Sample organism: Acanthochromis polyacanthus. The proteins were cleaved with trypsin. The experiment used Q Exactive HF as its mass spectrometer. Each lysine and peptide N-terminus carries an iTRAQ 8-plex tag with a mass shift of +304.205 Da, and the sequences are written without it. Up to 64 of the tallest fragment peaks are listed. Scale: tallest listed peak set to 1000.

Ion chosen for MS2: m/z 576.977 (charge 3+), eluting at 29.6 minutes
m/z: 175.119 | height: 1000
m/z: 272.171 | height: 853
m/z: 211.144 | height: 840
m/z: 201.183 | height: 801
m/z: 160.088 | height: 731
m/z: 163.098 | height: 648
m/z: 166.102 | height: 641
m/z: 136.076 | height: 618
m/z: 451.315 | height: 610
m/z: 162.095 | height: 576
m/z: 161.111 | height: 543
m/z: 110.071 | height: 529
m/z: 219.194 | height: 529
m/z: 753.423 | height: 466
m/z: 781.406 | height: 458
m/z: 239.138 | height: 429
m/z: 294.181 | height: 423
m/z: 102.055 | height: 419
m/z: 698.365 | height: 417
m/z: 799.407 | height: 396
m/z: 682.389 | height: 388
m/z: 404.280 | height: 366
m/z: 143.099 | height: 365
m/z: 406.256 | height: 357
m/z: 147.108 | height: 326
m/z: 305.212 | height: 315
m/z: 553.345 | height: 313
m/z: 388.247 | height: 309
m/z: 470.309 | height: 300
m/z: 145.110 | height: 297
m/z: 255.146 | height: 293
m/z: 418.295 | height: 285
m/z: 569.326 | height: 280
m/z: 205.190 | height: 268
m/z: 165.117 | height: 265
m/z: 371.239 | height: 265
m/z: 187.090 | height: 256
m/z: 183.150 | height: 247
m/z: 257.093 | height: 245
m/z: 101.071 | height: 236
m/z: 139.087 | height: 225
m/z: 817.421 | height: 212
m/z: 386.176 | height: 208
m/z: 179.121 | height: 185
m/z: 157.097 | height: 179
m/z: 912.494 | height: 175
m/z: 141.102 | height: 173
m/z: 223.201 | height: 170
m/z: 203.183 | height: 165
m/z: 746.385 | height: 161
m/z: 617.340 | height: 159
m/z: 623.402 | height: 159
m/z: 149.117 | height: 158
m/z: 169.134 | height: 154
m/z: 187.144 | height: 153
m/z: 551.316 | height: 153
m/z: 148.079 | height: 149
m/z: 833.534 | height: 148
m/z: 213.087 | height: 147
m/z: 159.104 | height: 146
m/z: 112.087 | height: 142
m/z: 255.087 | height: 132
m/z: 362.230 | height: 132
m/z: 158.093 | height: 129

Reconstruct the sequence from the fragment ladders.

The 3+ precursor at m/z 576.977 corresponds to a neutral mass of 1727.909 Da.

y ions read from the C-terminal end; the starting point is water plus a proton (19.018):
y1 175.119: +156.101 = R
y2 272.171: +97.052 = P
y3 371.239: +99.068 = V
y4 470.309: +99.070 = V
y5 617.340: +147.031 = M(+15.99)
y6 746.385: +129.045 = E
y7 817.421: +71.036 = A
What is left from the last y ion to MH+: 911.50 = a gap (residues unknown)

The b ladder begins at 1.007 (a proton) and is read from the N-terminus:
b1 406.256: +405.249 = T with the terminal +304.21
b2 569.326: +163.070 = Y
b3 698.365: +129.039 = E
b4 799.407: +101.042 = T
b5 912.494: +113.087 = L/I

Record: peptide TYETLAEM[+15.9949]VVPR, matched; mass 1727.907 Da, calculated. The mass differences alone cannot distinguish L from I.

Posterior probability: 99%
Assigned peaks: 175.119 [y1], 272.171 [y2], 371.239 [y3], 470.309 [y4], 617.340 [y5], 746.385 [y6], 817.421 [y7], 406.256 [b1], 569.326 [b2], 698.365 [b3], 799.407 [b4], 912.494 [b5], 158.093 [y1-17], 255.146 [y2-17], 553.345 [y5-64], 682.389 [y6-64], 753.423 [y7-64], 551.316 [b2-18], 781.406 [b4-18], 102.055 [imm E], 112.087 [imm R-17], 136.076 [imm Y], 305.212 [intact tag]